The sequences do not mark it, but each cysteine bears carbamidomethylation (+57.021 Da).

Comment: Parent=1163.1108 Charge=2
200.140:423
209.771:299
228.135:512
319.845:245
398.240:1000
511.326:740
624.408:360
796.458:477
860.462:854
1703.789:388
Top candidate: NIVALIIDSDYTFPLM(ox)ENIK [strong]
Modifications: oxidation on M16; Formula: C106H169N23O33S; Monoisotopic mass: 2324.1974 Da; Error: +4.2 ppm; Intensity explained: 82%; Cleavages seen: 5 of 19; Stretches of unproven order: N1-I2, V3-A4, I7-F13, P14-K20
Annotation:
200.140 → a2
228.135 → b2
398.240 → b4
511.326 → b5
624.408 → b6
796.458 → y7-64
860.462 → y7

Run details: Sample details: organism: Plasmodium falciparum; strain: NF54; extract: streptavidin pull-down of biotinylated proteins; method: nanoLC-MS/MS Orbitrap Exploris 480 DDA positive mode. Proteolysis: trypsin. Which fragmentation method? HCD.